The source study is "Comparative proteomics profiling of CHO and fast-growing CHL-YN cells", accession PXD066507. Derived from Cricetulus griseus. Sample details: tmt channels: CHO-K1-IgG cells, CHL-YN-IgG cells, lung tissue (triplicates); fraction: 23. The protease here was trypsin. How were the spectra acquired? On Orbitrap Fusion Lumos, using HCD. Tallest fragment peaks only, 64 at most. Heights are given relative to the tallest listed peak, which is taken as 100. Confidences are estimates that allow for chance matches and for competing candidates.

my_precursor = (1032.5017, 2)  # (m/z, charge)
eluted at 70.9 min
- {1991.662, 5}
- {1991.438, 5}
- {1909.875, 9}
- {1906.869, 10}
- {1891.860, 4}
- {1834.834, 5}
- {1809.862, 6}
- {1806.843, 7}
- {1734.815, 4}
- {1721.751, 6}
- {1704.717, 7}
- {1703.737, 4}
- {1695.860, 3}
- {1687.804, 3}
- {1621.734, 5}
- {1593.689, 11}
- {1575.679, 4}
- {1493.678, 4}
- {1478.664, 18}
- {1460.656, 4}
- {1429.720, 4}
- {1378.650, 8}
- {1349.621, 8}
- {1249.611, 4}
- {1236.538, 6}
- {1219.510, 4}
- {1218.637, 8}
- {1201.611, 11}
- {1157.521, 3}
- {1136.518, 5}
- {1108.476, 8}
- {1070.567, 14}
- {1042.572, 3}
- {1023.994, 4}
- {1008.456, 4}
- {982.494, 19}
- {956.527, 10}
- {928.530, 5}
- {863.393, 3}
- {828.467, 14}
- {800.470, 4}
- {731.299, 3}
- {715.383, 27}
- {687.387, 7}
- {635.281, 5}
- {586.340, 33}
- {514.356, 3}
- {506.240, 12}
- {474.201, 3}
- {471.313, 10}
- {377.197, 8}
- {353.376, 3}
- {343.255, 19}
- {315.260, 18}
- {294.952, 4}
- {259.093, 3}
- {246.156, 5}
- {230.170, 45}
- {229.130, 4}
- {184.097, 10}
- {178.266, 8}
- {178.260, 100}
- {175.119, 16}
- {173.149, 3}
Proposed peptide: (tmt)-LQDEIQNMK(succ)EEMAR [high, 90%]
Modifications: a TMT 6/10/11-plex tag on the N-terminus and succinylation on K9; Precursor mass error: +1.1 ppm; Intensity explained: 60%; Residues whose order the peaks leave open: none
Ions assigned:
  175.119 y1
  229.130 y2-NH3
  230.170 cleaved tag
  246.156 y2
  259.093 int. EE
  315.260 a1
  343.255 b1
  377.197 y3
  471.313 b2
  474.201 int. NMK(succ)
  506.240 y4
  586.340 b3
  635.281 y5
  687.387 a4
  715.383 b4
  800.470 a5
  828.467 b5
  863.393 y6
  928.530 a6
  956.527 b6
  1023.994 parent-NH3²⁺
  1042.572 a7
  1070.567 b7
  1108.476 y8
  1201.611 b8
  1219.510 y9-NH3
  1236.538 y9
  1349.621 y10
  1429.720 b9
  1460.656 y11-H2O
  1478.664 y11
  1575.679 y12-H2O
  1593.689 y12
  1687.804 b11
  1703.737 y13-H2O
  1704.717 y13-NH3
  1721.751 y13